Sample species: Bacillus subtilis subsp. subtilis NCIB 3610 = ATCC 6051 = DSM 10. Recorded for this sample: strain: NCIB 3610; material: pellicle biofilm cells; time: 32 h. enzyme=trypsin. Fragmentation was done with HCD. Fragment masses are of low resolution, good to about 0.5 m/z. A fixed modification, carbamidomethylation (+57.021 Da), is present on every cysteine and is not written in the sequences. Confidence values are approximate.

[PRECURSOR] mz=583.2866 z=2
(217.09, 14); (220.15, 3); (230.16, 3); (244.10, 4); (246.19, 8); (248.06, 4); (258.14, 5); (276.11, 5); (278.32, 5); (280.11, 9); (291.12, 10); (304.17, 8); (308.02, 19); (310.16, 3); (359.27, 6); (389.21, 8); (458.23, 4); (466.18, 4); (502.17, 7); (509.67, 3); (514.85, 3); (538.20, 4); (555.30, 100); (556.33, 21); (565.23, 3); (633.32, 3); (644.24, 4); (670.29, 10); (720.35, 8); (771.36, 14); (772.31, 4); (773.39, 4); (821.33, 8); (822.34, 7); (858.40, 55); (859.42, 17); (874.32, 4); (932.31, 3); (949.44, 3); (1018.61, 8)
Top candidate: FCSTDPVIAR
Assignment confidence: 0.99
Lower-ranked matches: none found
Modified residues: only the fixed ones | Theoretical neutral mass: 1164.5597 Da | Share of listed intensity explained: 67% | Bond coverage: 8 of 9 | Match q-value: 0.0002 | Protein match: Sigma factor SigB regulation protein RsbQ (rsbQ, O07015) | Organism: Bacillus subtilis | Observed mass: 1164.559 Da | Order not shown by the fragments: A9-R10
Peak identities:
246.19  y(2)
278.32  y(5)++
280.11  a(2)
308.02  b(2)
359.27  y(3)
458.23  y(4)
509.67  y(9)++
538.20  y(5)-NH3
555.30  y(5)
556.33  y(5) isotope
670.29  y(6)
771.36  y(7)
772.31  y(7) isotope
858.40  y(8)
859.42  y(8) isotope